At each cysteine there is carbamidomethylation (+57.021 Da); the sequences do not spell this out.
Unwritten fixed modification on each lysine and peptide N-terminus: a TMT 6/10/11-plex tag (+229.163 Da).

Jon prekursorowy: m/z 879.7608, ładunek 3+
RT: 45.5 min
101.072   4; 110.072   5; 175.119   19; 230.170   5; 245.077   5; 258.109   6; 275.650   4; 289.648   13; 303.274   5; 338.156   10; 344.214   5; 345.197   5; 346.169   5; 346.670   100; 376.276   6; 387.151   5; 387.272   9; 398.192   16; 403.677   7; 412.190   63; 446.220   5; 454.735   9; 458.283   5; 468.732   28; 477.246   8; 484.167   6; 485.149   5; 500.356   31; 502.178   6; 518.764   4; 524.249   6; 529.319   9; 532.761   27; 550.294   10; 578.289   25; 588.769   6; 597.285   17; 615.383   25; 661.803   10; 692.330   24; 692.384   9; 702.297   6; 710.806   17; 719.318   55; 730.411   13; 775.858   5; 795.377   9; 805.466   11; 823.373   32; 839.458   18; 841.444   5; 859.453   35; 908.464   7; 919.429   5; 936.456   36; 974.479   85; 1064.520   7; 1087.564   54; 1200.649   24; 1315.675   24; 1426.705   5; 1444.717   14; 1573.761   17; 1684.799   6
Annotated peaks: {"101.072": "Imm-Q", "110.072": "Imm-H", "175.119": "y1", "230.170": "cleaved tag", "245.077": "internal ED", "258.109": "internal QE", "289.648": "b3²⁺", "338.156": "b4-NH3²⁺", "344.214": "b1", "346.670": "b4²⁺", "387.151": "internal QEE", "387.272": "y3", "403.677": "b5-NH3²⁺", "412.190": "b5²⁺", "468.732": "b6²⁺", "500.356": "y4", "502.178": "internal QEED", "524.249": "b7-NH3²⁺", "532.761": "b7²⁺", "550.294": "a3", "578.289": "b3", "588.769": "b8-NH3²⁺", "597.285": "b8²⁺", "615.383": "y5", "661.803": "b9²⁺", "692.330": "b4", "710.806": "b10-NH3²⁺", "719.318": "b10²⁺", "730.411": "y6", "775.858": "b11²⁺", "795.377": "a5", "823.373": "b5", "841.444": "y7-H2O", "859.453": "y7", "908.464": "a6", "919.429": "b6-NH3", "936.456": "b6", "974.479": "y8", "1064.520": "b7", "1087.564": "y9", "1200.649": "y10", "1315.675": "y11", "1426.705": "y12-H2O", "1444.717": "y12", "1573.761": "y13", "1684.799": "y14-NH3"}
Sequences that fit:
1) NN[-17.0265]HNMLQEEDLIDEDDILVR | 0.70
2) other | 0.30
Measured neutral mass: 2636.261 Da

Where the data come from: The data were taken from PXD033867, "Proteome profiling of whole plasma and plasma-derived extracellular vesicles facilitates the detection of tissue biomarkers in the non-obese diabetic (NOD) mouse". Sample from Mus musculus. The sample: strain: NOD; fraction: HiRIEF fraction 02. The proteins underwent trypsin digestion. Instrument: Q Exactive HF; fragmentation: HCD.